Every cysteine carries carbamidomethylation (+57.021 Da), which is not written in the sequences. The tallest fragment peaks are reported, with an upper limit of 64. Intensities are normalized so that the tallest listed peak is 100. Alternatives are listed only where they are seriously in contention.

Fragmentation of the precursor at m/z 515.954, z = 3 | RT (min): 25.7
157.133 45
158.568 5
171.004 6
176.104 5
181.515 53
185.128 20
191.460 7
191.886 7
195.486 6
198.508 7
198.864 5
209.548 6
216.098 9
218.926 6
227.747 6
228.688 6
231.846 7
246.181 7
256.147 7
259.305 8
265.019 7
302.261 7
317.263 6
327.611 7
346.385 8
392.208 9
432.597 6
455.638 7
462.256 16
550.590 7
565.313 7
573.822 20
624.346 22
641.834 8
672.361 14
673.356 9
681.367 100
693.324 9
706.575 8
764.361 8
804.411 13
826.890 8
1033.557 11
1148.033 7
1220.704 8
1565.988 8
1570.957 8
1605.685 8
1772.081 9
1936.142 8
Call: ALNTLTKNDISEVK [confident, 99%]
PTMs: none
Formula: C66H116N18O24
Matched intensity: 49%
Neutral mass: 1544.840 Da
Stretches of unproven order: A1-L2, T6-K7, N8-I10, S11-E12, V13-K14
Annotation: 246.181 [y2], 462.256 [y4], 804.411 [y7], 1033.557 [y9], 573.822 [y10++], 624.346 [y11++], 681.367 [y12++], 185.128 [b2], 672.361 [y6-H2O], 565.313 [y10-NH3++], 641.834 [b12-H2O++], 157.133 [a2], 216.098 [internal NT]

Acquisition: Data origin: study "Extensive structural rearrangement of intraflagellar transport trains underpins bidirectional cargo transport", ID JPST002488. Sample: Chlamydomonas reinhardtii. Experimental condition: strain: CC-4422 (dhc1b-3, mt+); genotype: dhc1b-3 temperature-sensitive dynein-2 heavy chain mutant; material: cilia; treatment: 34 °C for 10 hours, in situ DSSO cross-linking; medium: Tris-acetate-phosphate (TAP); extract: DSSO cross-linked peptides, size exclusion chromatography fraction; fraction: SEC C4. The protease used was trypsin. Mass spectrometer: Orbitrap Eclipse.